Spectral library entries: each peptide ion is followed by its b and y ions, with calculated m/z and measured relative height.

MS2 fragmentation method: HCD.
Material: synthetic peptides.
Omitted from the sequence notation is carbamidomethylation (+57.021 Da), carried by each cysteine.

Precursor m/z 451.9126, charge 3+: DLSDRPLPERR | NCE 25
166.114 50 y2++
175.119 17 y1
229.118 33 b2
462.280 33 y7++
563.310 100 y9++

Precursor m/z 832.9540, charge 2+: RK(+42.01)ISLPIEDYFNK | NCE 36
147.113 12 y1
261.156 29 y2
327.214 2 b2
369.237 12 b6++
408.224 12 y3
425.779 2 b7++
440.298 4 b3
490.300 1 b8++
527.330 8 b4
547.814 2 b9++
571.287 9 y4
640.414 63 b5
686.314 3 y5
737.467 1 b6
815.357 2 y6
850.551 14 b7
979.594 16 b8
1025.494 3 y8
1094.620 100 b9
1257.684 17 b10
1404.752 7 b11
1518.795 4 b12

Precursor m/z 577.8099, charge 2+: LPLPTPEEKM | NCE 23
150.058 9 y1
211.144 44 b2
278.153 6 y2
324.228 45 b3
407.196 11 y3
416.199 9 y7++
421.281 2 b4
472.742 31 y8++
503.284 5 b9++
521.268 61 y9++
522.329 11 b5
633.291 13 y5
734.339 3 y6
748.424 15 b7
831.392 100 y7
877.467 24 b8
944.476 27 y8
1005.562 9 b9
1041.529 7 y9

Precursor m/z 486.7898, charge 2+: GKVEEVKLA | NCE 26
186.124 100 b2
203.139 47 y2
285.192 35 b3
331.234 28 y3
385.724 7 b7++
394.232 3 y7++
414.235 12 b4
430.302 20 y4
442.266 80 b8++
458.279 11 y8++
543.277 17 b5
559.345 18 y5
642.346 48 b6
688.388 61 y6
770.441 58 b7
787.456 91 y7
883.525 2 b8

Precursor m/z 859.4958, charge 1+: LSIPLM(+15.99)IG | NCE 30
201.123 2 b2
314.207 2 b3
336.159 41 y3
411.260 4 b4
449.243 8 y4
524.344 2 b5
546.296 100 y5
659.380 9 y6
671.380 3 b6

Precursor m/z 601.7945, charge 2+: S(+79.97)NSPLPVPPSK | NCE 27
147.113 10 y1
234.145 2 y2
282.049 9 b2
312.689 2 y6++
331.198 7 y3
369.081 14 b3
417.758 10 y8++
428.250 100 y4
461.274 4 y9++
527.319 2 y5
624.372 35 y6
737.456 4 y7
775.339 4 b7
834.508 46 y8
921.540 5 y9

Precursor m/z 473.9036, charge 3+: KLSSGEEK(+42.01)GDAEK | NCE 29
147.113 13 y1
242.186 5 b2
276.155 6 y2
329.218 5 b3
345.177 15 y6++
347.193 17 y3
409.698 2 y7++
416.250 3 b4
451.235 1 b8++
462.219 11 y4
473.272 12 b5
519.241 100 y5
602.314 20 b6
689.346 26 y6
731.357 13 b7
818.389 7 y7

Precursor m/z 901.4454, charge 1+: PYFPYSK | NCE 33
147.113 2 y1
234.145 26 y2
261.123 40 b2
397.208 10 y3
408.192 19 b3
494.261 100 y4
505.245 7 b4
641.329 26 y5
668.308 3 b5
755.340 2 b6
804.393 4 y6

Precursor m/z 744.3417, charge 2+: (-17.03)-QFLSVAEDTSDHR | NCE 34
175.119 19 y1
259.108 5 b2
312.178 100 y2
365.659 1 y6++
372.192 33 b3
427.205 3 y3
430.181 2 y7++
459.224 30 b4
465.699 9 y8++
514.237 6 y4
515.233 4 y9++
558.292 3 b5
558.749 4 y10++
615.284 26 y5
629.329 2 b6
730.311 22 y6
859.354 27 y7
930.391 69 y8
1029.460 12 y9
1116.492 12 y10

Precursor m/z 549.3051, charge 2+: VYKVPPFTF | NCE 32
166.086 57 y1
263.139 7 b2
267.134 38 y2
294.181 4 b5++
342.708 7 b6++
391.234 8 b3
490.302 23 b4
511.255 7 y4
587.355 7 b5
608.308 100 y5
707.376 4 y6
831.476 21 b7
835.471 26 y7
932.524 8 b8
998.535 15 y8

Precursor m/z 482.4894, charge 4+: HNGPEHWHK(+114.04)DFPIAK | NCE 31
147.113 100 y1
214.647 35 y4++
218.150 81 y2
252.109 63 b2
288.181 11 y5++
309.131 35 b3
331.234 26 y3
336.646 35 b6++
428.287 94 y4
429.686 12 b7++
451.534 19 b10+++
464.911 23 y10+++
466.764 17 y7++
498.215 33 b8++
500.557 52 b11+++
532.908 24 b12+++
535.226 41 b5
559.283 20 y13+++
575.355 36 y5
628.333 19 y9++
672.285 29 b6
676.798 34 b10++
690.382 20 y6
750.332 48 b11++
858.364 17 b7